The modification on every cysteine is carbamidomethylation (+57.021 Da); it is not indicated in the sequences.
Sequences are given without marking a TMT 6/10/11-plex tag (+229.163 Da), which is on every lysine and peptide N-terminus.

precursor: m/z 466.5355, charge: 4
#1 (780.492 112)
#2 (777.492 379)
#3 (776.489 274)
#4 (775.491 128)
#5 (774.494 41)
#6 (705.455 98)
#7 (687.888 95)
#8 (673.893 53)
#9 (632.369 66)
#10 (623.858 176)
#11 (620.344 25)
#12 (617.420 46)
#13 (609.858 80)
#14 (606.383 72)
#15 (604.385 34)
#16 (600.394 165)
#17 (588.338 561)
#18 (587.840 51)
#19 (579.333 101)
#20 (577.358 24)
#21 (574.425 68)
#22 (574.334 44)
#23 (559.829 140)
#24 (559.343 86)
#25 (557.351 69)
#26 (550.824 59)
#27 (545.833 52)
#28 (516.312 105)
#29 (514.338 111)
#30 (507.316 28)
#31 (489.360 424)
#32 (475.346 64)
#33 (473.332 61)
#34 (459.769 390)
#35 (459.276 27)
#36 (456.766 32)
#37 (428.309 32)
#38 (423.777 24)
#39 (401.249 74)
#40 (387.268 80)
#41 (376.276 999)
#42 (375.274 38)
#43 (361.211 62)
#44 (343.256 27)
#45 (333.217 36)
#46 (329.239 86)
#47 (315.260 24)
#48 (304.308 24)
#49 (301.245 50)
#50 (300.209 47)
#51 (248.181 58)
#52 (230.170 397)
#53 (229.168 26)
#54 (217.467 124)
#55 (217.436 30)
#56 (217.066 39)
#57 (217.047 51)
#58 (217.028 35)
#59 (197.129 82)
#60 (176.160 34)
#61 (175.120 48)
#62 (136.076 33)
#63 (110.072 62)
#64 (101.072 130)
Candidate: KESDLSGAQIK (secure, 99%)
Formula: C73[13C]12H146N17[15N]3O25; Theoretical neutral mass: 1862.1082 Da; Cleavages seen: 8 of 10; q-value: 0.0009; Neutral mass: 1862.113 Da; Residues whose order the peaks leave open: K1-E2, S3-D4
Peaks accounted for: {"101.072": "imm(Q)", "230.170": "cleaved tag", "376.276": "y1", "459.769": "b4 2+", "489.360": "y2", "516.312": "b5 2+", "550.824": "b6-H2O 2+", "559.829": "b6 2+", "574.334": "y9 2+", "579.333": "b7-H2O 2+", "588.338": "b7 2+", "600.394": "y3-NH3", "617.420": "y3", "623.858": "b8 2+", "687.888": "b9 2+"}

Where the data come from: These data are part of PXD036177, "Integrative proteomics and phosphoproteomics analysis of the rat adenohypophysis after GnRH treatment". Species of origin: Rattus norvegicus. Sample details: material: adenohypophysis; multiplexed conditions: negative control and GnRH (gonadorelin) treated. The proteins had been digested by trypsin. Spectra were recorded on Q Exactive HF using HCD fragmentation.